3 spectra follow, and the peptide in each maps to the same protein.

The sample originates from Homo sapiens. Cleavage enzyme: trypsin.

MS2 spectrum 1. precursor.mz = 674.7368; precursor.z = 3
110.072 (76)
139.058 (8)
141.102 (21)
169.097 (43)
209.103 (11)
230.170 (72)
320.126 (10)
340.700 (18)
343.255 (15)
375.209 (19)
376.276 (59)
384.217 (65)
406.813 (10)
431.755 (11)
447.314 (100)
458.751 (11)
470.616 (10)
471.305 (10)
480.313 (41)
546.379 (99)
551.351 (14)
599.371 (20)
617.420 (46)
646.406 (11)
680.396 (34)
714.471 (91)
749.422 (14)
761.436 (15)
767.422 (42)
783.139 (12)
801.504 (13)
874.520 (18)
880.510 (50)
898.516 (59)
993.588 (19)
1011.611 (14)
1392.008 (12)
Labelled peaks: imm H at 110.072 | internal PA-CO at 141.102 | internal PA at 169.097 | internal HA at 209.103 | tag ion at 230.170 | b4++ at 340.700 | b1+ at 343.255 | b5-H2O++ at 375.209 | y1+ at 376.276 | b5++ at 384.217 | b6-H2O++ at 431.755 | y2+ at 447.314 | b2+ at 480.313 | y3+ at 546.379 | b3+ at 551.351 | y4+ at 617.420 | b4+ at 680.396 | y5+ at 714.471 | b5-H2O+ at 749.422 | b5+ at 767.422 | y6+ at 801.504 | b6+ at 880.510 | y7-H2O+ at 898.516 | b7+ at 993.588 | y8-H2O+ at 1011.611
First choice: [+229.1629]-IHAESLLLDSPAVAK[+229.1629]
Assignment confidence: 99%

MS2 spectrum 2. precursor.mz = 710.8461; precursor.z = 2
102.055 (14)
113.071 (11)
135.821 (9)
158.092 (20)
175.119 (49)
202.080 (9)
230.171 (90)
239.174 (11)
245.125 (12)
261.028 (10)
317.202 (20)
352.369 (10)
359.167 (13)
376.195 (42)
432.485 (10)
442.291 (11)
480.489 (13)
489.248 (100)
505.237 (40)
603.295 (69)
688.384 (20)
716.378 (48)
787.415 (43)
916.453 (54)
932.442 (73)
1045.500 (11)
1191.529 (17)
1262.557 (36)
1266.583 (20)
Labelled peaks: imm E at 102.055 | y1-NH3+ at 158.092 | y1+ at 175.119 | internal NS at 202.080 | tag ion at 230.171 | y2-NH3+ at 245.125 | b1+ at 317.202 | y3-NH3+ at 359.167 | y3+ at 376.195 | b3+ at 489.248 | y4+ at 505.237 | b4+ at 603.295 | a5+ at 688.384 | b5+ at 716.378 | b6+ at 787.415 | b7+ at 916.453 | y8+ at 932.442 | b8+ at 1045.500
First choice: [+229.1629]-SGDNLAEENSR
Assignment confidence: 99%

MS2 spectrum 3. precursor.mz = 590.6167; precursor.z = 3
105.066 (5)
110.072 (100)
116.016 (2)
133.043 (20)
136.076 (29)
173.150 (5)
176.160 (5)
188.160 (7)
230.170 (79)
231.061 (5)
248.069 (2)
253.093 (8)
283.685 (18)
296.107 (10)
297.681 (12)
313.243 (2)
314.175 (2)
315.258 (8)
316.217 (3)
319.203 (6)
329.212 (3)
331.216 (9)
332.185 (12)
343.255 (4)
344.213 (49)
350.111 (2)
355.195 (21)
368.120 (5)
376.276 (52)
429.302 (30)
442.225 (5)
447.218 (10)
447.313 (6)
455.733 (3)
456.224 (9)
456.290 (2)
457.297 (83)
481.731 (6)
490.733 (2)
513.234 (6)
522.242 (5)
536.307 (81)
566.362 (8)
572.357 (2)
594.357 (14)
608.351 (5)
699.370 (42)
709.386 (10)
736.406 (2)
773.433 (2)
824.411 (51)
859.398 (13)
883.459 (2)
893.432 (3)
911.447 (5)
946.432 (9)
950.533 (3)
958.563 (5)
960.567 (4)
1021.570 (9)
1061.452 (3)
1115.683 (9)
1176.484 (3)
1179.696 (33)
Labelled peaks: imm H at 110.072 | imm C(cam) at 133.043 | imm Y at 136.076 | tag ion at 230.170 | internal DD at 231.061 | internal SC[+57.0215] at 248.069 | internal HD at 253.093 | b3++ at 297.681 | a1+ at 316.217 | b1+ at 344.213 | b4++ at 355.195 | internal HDD at 368.120 | y1+ at 376.276 | a2+ at 429.302 | b6-H2O++ at 447.218 | b6++ at 456.224 | b2+ at 457.297 | y2+ at 536.307 | a3+ at 566.362 | b3+ at 594.357 | y3+ at 699.370 | b4+ at 709.386 | b5+ at 824.411 | y4+ at 859.398 | b6-H2O+ at 893.432 | b6+ at 911.447 | y5+ at 946.432 | y6+ at 1061.452 | y7+ at 1176.484
First choice: [+229.1629]-NLHDDSC[+57.0215]YC[+57.0215]K[+229.1629]
Assignment confidence: 99%

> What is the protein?
Oxysterol-binding protein-related protein 3 (OSBPL3, Q9H4L5).

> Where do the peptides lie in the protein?
IHAESLLLDSPAVAK (401-415), SGDNLAEENSR (416-426), NLHDDSCYCK (710-719).

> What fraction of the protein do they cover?
36 of 887 residues, which is 4%.